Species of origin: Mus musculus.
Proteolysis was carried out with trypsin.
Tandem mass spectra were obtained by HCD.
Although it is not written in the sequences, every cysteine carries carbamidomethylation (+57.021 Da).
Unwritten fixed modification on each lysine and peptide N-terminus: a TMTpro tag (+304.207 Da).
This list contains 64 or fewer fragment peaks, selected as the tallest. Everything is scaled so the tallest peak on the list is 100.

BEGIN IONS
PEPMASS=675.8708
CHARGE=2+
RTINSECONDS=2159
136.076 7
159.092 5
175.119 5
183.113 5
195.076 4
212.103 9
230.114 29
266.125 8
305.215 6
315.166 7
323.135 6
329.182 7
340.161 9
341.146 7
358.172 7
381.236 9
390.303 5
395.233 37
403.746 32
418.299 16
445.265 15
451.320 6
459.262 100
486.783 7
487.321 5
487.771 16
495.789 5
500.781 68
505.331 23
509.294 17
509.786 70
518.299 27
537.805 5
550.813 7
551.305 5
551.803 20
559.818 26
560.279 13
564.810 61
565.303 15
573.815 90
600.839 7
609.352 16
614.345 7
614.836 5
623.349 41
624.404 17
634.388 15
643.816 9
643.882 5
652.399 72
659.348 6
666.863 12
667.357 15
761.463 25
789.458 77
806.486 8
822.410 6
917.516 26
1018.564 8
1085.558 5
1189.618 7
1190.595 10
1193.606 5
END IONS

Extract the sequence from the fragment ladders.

The 2+ precursor ion, m/z 675.8708, has neutral mass 1349.727 Da.

The b ladder begins at 1.007 (a proton) and is read from the N-terminus:
b1 418.299: +417.292 = L/I with the terminal +304.21
b2 505.331: +87.032 = S
b3 652.399: +147.068 = F
b4 789.458: +137.059 = H
b5 917.516: +128.058 = Q
b6 1018.564: +101.048 = T
Going from the last b ion to the whole peptide (MH+ minus water): 314.16 = a gap (residues unknown)

Sequence with mass gaps: LSFHQT[gap 314.16]. Each L may be isoleucine.

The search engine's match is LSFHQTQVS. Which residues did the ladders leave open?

- QVS: calculated 314.159, observed 314.16
The peptide's calculated mass is 1349.726 Da.

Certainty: 0.99
Marked peaks: 418.299 = b(1); 505.331 = b(2); 652.399 = b(3); 789.458 = b(4); 395.233 = b(4)++; 917.516 = b(5); 459.262 = b(5)++; 1018.564 = b(6); 509.786 = b(6)++; 573.815 = b(7)++; 623.349 = b(8)++; 315.166 = y(3)-H2O; 487.321 = b(2)-H2O; 634.388 = b(3)-H2O; 500.781 = b(6)-H2O++; 564.810 = b(7)-H2O++; 565.303 = b(7)-NH3++; 614.345 = b(8)-H2O++; 614.836 = b(8)-NH3++; 390.303 = a(1); 624.404 = a(3); 761.463 = a(4); 666.863 = parent-H2O++; 667.357 = parent-NH3++; 212.103 = internal QT-H2O; 230.114 = internal QT; 266.125 = internal HQ; 329.182 = internal TQV; 340.161 = internal QTQ-H2O; 358.172 = internal QTQ; 305.215 = whole tag